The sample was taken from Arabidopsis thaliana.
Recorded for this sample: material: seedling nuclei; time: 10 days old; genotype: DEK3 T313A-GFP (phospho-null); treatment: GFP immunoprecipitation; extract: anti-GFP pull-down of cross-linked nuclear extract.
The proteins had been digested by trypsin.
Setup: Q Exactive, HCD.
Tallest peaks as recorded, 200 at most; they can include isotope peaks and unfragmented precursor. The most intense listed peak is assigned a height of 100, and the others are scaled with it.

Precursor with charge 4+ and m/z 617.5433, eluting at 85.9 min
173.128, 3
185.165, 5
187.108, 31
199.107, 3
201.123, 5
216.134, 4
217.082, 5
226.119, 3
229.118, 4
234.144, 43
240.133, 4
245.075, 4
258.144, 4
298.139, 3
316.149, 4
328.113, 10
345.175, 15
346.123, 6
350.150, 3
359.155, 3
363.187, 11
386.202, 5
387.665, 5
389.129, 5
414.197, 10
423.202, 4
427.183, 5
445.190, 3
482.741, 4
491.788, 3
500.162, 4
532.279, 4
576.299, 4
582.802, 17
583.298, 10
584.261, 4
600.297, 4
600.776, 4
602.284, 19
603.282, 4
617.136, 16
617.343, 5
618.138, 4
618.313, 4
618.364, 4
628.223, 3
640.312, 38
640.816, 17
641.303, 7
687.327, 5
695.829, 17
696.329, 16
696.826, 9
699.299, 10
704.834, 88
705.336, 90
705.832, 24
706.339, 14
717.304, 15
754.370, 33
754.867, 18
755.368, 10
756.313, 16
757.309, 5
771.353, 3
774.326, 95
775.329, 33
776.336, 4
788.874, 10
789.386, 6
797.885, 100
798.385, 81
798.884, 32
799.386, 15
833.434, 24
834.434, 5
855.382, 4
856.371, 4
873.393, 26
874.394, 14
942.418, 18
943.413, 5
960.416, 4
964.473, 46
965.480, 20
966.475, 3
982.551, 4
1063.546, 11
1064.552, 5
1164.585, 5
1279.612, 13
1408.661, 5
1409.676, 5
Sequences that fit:
- KEQTDDGVSVEDTVMKENVESK, probability 0.99
Formula: C100H167N27O43S
Calculated mass: 2466.1432 Da
Precursor error: +0.4 ppm
Cleavages seen: 16 of 21
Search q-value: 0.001
Peak identities:
173.13: internal TV-CO
187.11: internal VS
201.12: internal TV
216.13: y2-H2O
217.08: internal TD
229.12: internal VE
234.14: y2
240.13: b2-H2O
245.08: internal ED
258.14: b2
298.14: internal SVE-H2O
316.15: internal SVE
328.11: internal EDT-H2O
345.18: y3-H2O
346.12: internal EDT
350.15: b6-H2O++
359.16: b6++
363.19: y3
386.20: b3
387.67: b7++
389.13: internal TDDG
445.19: internal VEDT
482.74: y8++
532.28: y9++
576.30: y5
582.80: y10++
584.26: b5-H2O
640.31: y11++
640.82: y11++ isotope
687.33: y6-H2O
695.83: y12-H2O++
696.33: y12-H2O++ isotope
696.83: y12-H2O++ 2nd isotope
699.30: b6-H2O
704.83: y12++
705.34: y6
706.34: y6 isotope
717.30: b6
754.37: y13++
754.87: y13++ isotope
755.37: y13++ 2nd isotope
756.31: b7-H2O
774.33: b7
775.33: b7 isotope
776.34: b7 2nd isotope
788.87: y14-H2O++
797.89: y14++
798.39: y14++ isotope
798.88: y14++ 2nd isotope
799.39: y14++ 3rd isotope
833.43: y7
834.43: y7 isotope
855.38: b8-H2O
856.37: b8-NH3
873.39: b8
874.39: b8 isotope
942.42: b9-H2O
960.42: b9
964.47: y8
965.48: y8 isotope
966.48: y8 2nd isotope
1063.55: y9
1064.55: y9 isotope
1164.59: y10
1279.61: y11
1408.66: y12
1409.68: y12 isotope